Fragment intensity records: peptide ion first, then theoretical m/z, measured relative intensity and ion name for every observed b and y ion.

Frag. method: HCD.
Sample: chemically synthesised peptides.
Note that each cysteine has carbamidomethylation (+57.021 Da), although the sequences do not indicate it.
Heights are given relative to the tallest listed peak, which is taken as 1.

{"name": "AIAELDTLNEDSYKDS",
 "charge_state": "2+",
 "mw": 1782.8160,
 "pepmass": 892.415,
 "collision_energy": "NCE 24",
 "x": [185.128,221.077,256.166,349.172,385.208,498.292,512.235,599.267,613.319,700.315,714.294,714.367,764.836,782.380,800.355,827.451,839.894,843.337,856.897,941.494,957.380,1070.464,1171.511,1185.563,1272.595,1286.538,1399.622,1435.659,1528.665,1599.702],
 "intensity": [0.73,0.10,0.53,0.60,0.90,0.34,0.25,0.29,0.24,0.09,0.18,0.17,0.08,0.04,0.40,0.20,0.18,0.21,0.03,0.07,0.83,0.42,0.50,0.10,0.07,1.00,0.53,0.09,0.24,0.39],
 "assignment": ["b2","y2","b3","y3","b4","b5","y4","y5","b6","y12^2","y6","b7","y13^2","b14^2","y14^2","b8","b15^2","y7","y15^2","b9","y8","y9","y10","b11","b12","y11","y12","b13","y13","y14"]}

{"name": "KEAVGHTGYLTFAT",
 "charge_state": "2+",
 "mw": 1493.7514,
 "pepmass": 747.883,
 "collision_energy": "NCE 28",
 "x": [120.066,191.103,258.145,329.182,338.171,390.704,428.250,439.219,472.235,485.272,528.777,552.303,579.301,583.796,622.331,652.835,688.354,715.366,723.378,780.400,873.435,943.463,1010.494,1056.547,1067.516,1157.595,1166.584,1237.621,1304.663,1366.664],
 "intensity": [0.13,0.20,0.06,0.06,0.11,0.03,0.11,0.08,0.24,0.03,0.37,0.03,0.86,0.01,0.19,0.81,1.00,0.03,0.09,0.05,0.03,0.16,0.03,0.28,0.06,0.29,0.03,0.04,0.08,0.01],
 "assignment": ["y1","y2","b2","b3","y3","b8^2","b4","y4","b9^2","b5","b10^2","y5","b11^2","y11^2","b6","b12^2","b13^2","y6","b7","b8","y8","b9","y9","b10","y10","b11","y11","y12","b12","y13"]}

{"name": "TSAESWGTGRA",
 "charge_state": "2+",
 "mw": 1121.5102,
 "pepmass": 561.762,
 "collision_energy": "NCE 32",
 "x": [189.087,260.124,303.178,389.167,404.225,461.247,647.326,734.358,863.401,934.438,1021.470],
 "intensity": [0.25,0.10,0.07,0.07,0.12,0.78,0.58,1.00,0.53,0.65,0.12],
 "assignment": ["b2","b3","y3","b4","y4","y5","y6","y7","y8","y9","y10"]}

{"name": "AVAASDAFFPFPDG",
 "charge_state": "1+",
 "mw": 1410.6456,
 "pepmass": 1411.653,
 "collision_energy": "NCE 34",
 "x": [171.113,191.066,242.150,288.119,313.187,400.219,435.187,515.246,532.240,586.283,679.309,733.352],
 "intensity": [0.05,0.01,0.12,1.00,0.07,0.02,0.13,0.11,0.13,0.10,0.12,0.05],
 "assignment": ["b2","y2","b3","y3","b4","b5","y4","b6","y5","b7","y6","b8"]}

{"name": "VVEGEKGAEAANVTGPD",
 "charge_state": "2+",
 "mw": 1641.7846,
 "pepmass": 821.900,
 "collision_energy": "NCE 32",
 "x": [199.144,231.098,288.119,389.167,514.251,521.264,578.286,627.820,642.346,770.404,772.365,899.447,970.484,1041.521,1155.564,1254.632,1355.680,1412.702],
 "intensity": [0.09,1.00,0.40,0.21,0.04,0.03,0.05,0.03,0.03,0.04,0.03,0.07,0.04,0.09,0.14,0.09,0.07,0.09],
 "assignment": ["b2","y2","y3","y4","b5","b11^2","b12^2","b13^2","b6","b8","y16^2","b9","b10","b11","b12","b13","b14","b15"]}

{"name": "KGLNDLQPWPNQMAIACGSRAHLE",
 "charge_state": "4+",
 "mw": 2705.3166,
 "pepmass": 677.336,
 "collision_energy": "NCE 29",
 "x": [148.060,261.145,321.184,385.214,398.203,433.740,500.735,526.780,528.278,552.264,557.277,592.796,625.342,641.362,722.345,769.420,779.367,816.067,827.893,866.473,920.933,929.426,969.472,1000.463,1052.552,1113.547,1184.584],
 "intensity": [0.39,0.14,0.03,0.09,0.04,0.08,0.02,0.05,0.12,0.26,0.04,0.07,0.03,0.17,0.07,0.67,0.09,0.12,1.00,0.04,0.05,0.09,0.19,0.18,0.10,0.06,0.06],
 "assignment": ["y1","y2","b6^2","b7^2","y3","b8^2","y9^2","b9^2","b5","y15^3","y10^2","y11^2","y5","b6","y13^2","b7","y14^2","b22^3","y15^2","b8","y16^2","y8","b17^2","y9","b9","y10","y11"]}

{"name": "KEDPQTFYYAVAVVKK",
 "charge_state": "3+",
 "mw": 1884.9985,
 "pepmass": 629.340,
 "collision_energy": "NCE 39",
 "x": [147.113,187.090,258.145,275.208,299.645,373.172,374.276,470.225,473.345,544.382,598.283,643.450,699.331,714.487,846.399,877.551,1009.463,1040.614],
 "intensity": [1.00,0.07,0.17,0.67,0.03,0.43,0.37,0.07,0.20,0.47,0.30,0.30,0.33,0.30,0.33,0.20,0.20,0.10],
 "assignment": ["y1","b3^2","b2","y2","b5^2","b3","y3","b4","y4","y5","b5","y6","b6","y7","b7","y8","b8","y9"]}

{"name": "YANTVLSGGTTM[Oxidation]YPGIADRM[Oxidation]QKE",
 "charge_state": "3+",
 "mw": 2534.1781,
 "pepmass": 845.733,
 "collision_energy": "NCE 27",
 "x": [148.060,235.108,276.155,349.151,450.198,549.267,580.790,662.351,707.350,822.377,836.887,865.398,893.415,893.909,937.425,993.967,1043.501,1094.025,1151.046,1160.573,1186.565,1323.636],
 "intensity": [0.04,0.11,0.04,0.13,0.13,0.07,0.05,0.05,0.07,0.05,0.06,0.10,0.08,0.41,0.75,1.00,0.25,0.09,0.09,0.25,0.04,0.05],
 "assignment": ["y1","b2","y2","b3","b4","b5","y10^2","b6","y5","y6","y14^2","y15^2","y7","y16^2","y17^2","y18^2","y19^2","y20^2","y21^2","y10","y22^2","y11"]}

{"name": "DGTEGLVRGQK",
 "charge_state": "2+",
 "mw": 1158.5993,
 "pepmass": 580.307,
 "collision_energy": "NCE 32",
 "x": [147.113,173.056,274.103,379.238,403.146,443.759,494.283,522.793,587.362,700.446,757.468,886.510,987.558],
 "intensity": [0.04,0.16,0.32,0.05,0.05,0.15,0.25,0.65,0.18,0.15,1.00,0.63,0.13],
 "assignment": ["y1","b2","b3","y7^2","b4","y8^2","y9^2","y10^2","y5","y6","y7","y8","y9"]}

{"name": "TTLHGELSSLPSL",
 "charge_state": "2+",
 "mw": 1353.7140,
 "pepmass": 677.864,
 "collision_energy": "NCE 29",
 "x": [132.102,203.103,219.134,316.187,429.271,453.246,510.267,639.310,752.394,839.426,926.458,1039.542],
 "intensity": [0.01,0.01,0.09,1.00,0.03,0.05,0.02,0.07,0.10,0.07,0.13,0.23],
 "assignment": ["y1","b2","y2","y3","y4","b4","b5","b6","b7","b8","b9","y10"]}

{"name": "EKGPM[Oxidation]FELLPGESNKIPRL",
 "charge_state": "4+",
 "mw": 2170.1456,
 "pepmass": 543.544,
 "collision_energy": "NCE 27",
 "x": [132.102,370.880,385.256,408.575,418.186,474.728,498.340,507.291,555.817,612.359,668.901,733.422,806.956,827.510,835.365,948.450,1110.627],
 "intensity": [0.01,0.12,0.07,0.01,0.01,0.02,0.02,0.04,1.00,0.12,0.08,0.02,0.02,0.01,0.02,0.05,0.02],
 "assignment": ["y1","y10^3","y3","y11^3","b7^2","b8^2","y4","y9^2","y10^2","y11^2","y12^2","y13^2","y14^2","y7","b7","b8","y10"]}

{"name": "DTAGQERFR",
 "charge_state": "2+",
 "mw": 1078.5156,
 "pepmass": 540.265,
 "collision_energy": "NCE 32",
 "x": [175.119,217.082,288.119,322.187,345.140,396.709,432.228,473.199,478.288,482.752,602.242,607.331,758.343,792.411,863.448,905.411],
 "intensity": [0.12,0.11,0.02,0.07,0.02,0.05,0.08,0.02,0.07,1.00,0.02,0.02,0.06,0.04,0.02,0.04],
 "assignment": ["y1","b2","b3","y2","b4","y6^2","y7^2","b5","y3","y8^2","b6","y4","b7","y6","y7","b8"]}

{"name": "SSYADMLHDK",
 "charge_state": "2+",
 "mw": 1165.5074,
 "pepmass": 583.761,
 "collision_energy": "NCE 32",
 "x": [147.113,175.071,262.140,338.135,379.679,399.199,409.172,415.197,496.729,512.283,524.199,540.245,643.323,655.239,758.350,768.323,829.387,905.382,992.451,1020.409,1079.483],
 "intensity": [0.06,0.21,0.15,0.13,0.02,0.39,0.04,0.05,0.30,0.15,0.03,0.15,0.30,0.01,0.66,0.01,1.00,0.01,0.40,0.01,0.04],
 "assignment": ["y1","b2","y2","b3","y6^2","y3","b4","y7^2","y8^2","y4","b5","y9^2","y5","b6","y6","b7","y7","b8","y8","b9","y9"]}

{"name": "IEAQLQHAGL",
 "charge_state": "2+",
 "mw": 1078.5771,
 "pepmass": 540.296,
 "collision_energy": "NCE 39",
 "x": [132.102,189.123,243.134,260.160,314.171,397.219,442.230,525.278,555.314,638.362,766.421,820.431,837.458,948.490,966.500],
 "intensity": [0.09,0.07,0.97,0.04,0.12,1.00,0.10,0.14,0.02,0.19,0.04,0.03,0.20,0.04,0.08],
 "assignment": ["y1","y2","b2","y3","b3","y4","b4","y5","b5","y6","y7","b7","y8","b9","y9"]}